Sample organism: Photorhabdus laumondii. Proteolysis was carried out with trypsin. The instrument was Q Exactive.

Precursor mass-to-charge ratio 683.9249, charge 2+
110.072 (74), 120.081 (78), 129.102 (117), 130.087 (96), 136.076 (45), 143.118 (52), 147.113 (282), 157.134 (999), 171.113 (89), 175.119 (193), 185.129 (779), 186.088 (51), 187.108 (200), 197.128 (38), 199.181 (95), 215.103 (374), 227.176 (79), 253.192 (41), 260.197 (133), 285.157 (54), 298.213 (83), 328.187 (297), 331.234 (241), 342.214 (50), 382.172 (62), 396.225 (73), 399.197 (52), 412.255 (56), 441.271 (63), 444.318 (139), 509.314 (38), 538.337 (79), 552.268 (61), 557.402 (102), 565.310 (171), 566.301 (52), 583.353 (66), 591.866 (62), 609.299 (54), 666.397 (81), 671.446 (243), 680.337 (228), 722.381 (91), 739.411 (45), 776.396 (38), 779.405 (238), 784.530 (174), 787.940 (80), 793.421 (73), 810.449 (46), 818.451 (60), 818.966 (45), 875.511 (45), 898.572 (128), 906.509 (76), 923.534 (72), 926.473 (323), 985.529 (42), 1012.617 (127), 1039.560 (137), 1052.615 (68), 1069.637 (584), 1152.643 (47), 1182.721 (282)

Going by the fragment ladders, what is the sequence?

Given a precursor m/z of 683.9249 and a charge of 2+, the neutral mass equals 1365.835 Da.

For the y series, read from the C-terminus and start from water plus a proton (19.018):
y1 147.113: +128.095 = K
y2 260.197: +113.084 = L/I
y3 331.234: +71.037 = A
y4 444.318: +113.084 = L/I
y5 557.402: +113.084 = L/I
y6 671.446: +114.044 = N
y7 784.530: +113.084 = L/I
y8 898.572: +114.042 = N
y9 1012.617: +114.045 = N
y10 1069.637: +57.020 = G
y11 1182.721: +113.084 = L/I
How far from the last y ion to MH+? 184.12 = a gap that may be A + L/I (this step gives no order)

b series, N-terminal end first, starting from the mass of a proton (1.007):
b2 185.129: +184.122 = a gap that may be A + L/I (this step gives no order)
b3 298.213: +113.084 = L/I
b? 810.449: +512.236 = a gap that this step does not resolve
b? 923.534: +113.085 = L/I

These steps get as far as [184.122]LGNNLNLLALK, leaving the gaps open. L = Leu or Ile.

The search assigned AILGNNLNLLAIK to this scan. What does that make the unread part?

Gap 184.122 -> AI (184.121)
The peptide's calculated mass is 1365.834 Da.

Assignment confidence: 0.99
Fragment assignments: y1-H2O+ (129.102), y1-NH3+ (130.087), LG-CO internal (143.118), y1+ (147.113), a2+ (157.134), LG internal (171.113), b2+ (185.129), IL-CO internal (199.181), IL internal (227.176), y2+ (260.197), LGN internal (285.157), b3+ (298.213), y3+ (331.234), LGNN internal (399.197), NLLA internal (412.255), y4+ (444.318), y5+ (557.402), b6-H2O+ (565.310), y11-NH3++ (583.353), y11++ (591.866), y6+ (671.446), y7+ (784.530), b8-NH3+ (793.421), b8+ (810.449), y8+ (898.572), b9-NH3+ (906.509), b9+ (923.534), y9+ (1012.617), y10-NH3+ (1052.615), y10+ (1069.637), y11+ (1182.721)
Probably co-isolated: DVLLFVDNIYR [z=2] - y1+ (175.119), b2+ (215.103), b3+ (328.187), b4+ (441.271), y5+ (680.337), y6+ (779.405), y7+ (926.473), y8+ (1039.560), y9+ (1152.643)